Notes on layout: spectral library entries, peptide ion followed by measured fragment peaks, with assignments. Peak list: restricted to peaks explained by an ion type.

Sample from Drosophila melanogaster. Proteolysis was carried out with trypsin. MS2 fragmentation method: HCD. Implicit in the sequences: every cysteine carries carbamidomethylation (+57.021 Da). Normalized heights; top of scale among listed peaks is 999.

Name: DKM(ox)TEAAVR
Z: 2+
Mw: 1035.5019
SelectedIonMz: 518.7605
peaks:
- [175.1197, 186, "y1"]
- [226.1198, 559, "b2-H2O"]
- [227.1037, 91, "b2-NH3"]
- [244.1304, 527, "b2"]
- [257.1608, 89, "y2-NH3"]
- [327.1670, 94, "b3-CH4SO"]
- [391.1649, 98, "b3"]
- [416.2631, 267, "y4"]
- [486.7600, 109, "parent-CH4SO 2+"]
- [545.3069, 259, "y5"]
- [628.3427, 77, "y6-H2O"]
- [646.3553, 999, "y6"]
- [729.3929, 855, "y7-CH4SO"]
- [775.3797, 87, "y7-H2O"]
- [793.3907, 597, "y7"]
Probability correct: 99%

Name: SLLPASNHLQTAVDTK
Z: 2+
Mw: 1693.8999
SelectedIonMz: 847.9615
peaks:
- [101.0717, 98, "immonium Q"]
- [129.1029, 366, "y1-H2O"]
- [147.1132, 190, "y1"]
- [169.0979, 85, "internal PA"]
- [173.1294, 636, "a2"]
- [201.1243, 999, "b2"]
- [230.1505, 85, "y2-H2O"]
- [248.1613, 712, "y2"]
- [314.2081, 144, "b3"]
- [363.1888, 180, "y3"]
- [533.2963, 95, "y5"]
- [620.3155, 160, "internal PASNHL"]
- [691.3599, 461, "y13 2+"]
- [747.9020, 106, "y14 2+"]
- [762.4014, 82, "y7"]
- [820.4347, 92, "b8"]
- [875.4886, 170, "y8"]
- [1012.5469, 120, "y9"]
- [1126.5797, 184, "y10"]
- [1144.6049, 466, "b11-H2O"]
- [1213.6178, 166, "y11"]
- [1233.6549, 91, "b12"]
- [1284.6643, 89, "y12"]
- [1364.6868, 107, "y13-NH3"]
- [1381.7115, 510, "y13"]
- [1447.7700, 91, "b14"]
Probability correct: 99%